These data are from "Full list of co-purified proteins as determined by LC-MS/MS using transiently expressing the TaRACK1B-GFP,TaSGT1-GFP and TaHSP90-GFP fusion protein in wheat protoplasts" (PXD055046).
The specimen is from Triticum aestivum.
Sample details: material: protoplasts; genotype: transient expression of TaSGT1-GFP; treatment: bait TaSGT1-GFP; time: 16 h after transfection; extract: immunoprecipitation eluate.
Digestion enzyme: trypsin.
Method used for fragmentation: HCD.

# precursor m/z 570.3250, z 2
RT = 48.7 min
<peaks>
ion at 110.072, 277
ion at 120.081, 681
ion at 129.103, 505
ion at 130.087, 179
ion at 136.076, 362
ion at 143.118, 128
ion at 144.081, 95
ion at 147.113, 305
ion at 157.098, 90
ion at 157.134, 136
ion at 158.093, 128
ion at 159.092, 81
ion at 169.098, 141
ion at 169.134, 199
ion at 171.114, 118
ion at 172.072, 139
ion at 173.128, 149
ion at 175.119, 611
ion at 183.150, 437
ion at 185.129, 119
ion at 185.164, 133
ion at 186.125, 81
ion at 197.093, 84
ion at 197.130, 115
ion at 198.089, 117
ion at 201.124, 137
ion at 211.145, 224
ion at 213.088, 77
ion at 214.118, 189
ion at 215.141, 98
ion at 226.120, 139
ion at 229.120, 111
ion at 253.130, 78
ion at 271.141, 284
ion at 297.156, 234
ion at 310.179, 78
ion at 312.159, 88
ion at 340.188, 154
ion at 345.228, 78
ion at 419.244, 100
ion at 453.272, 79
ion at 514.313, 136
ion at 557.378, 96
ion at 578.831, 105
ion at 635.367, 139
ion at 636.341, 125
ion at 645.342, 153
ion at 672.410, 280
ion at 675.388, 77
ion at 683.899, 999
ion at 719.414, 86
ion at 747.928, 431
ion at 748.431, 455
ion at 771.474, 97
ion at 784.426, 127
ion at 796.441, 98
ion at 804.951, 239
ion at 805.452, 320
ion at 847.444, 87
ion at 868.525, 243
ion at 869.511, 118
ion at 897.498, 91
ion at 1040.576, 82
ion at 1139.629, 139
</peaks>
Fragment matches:
175.119: y1
345.228: y3
557.378: y5
672.410: y6
771.474: y7
868.525: y8
1040.576: y10
157.098: b2
158.093: y1-NH3
129.103: a2
Peptide: VGDPVDLVGIR
Certainty: 0.99
PTMs: none
Chemical formula: C50H86N14O16
Precursor error: +0.7 ppm
Share of listed intensity explained: 18%
Precursor neutral mass: 1138.635 Da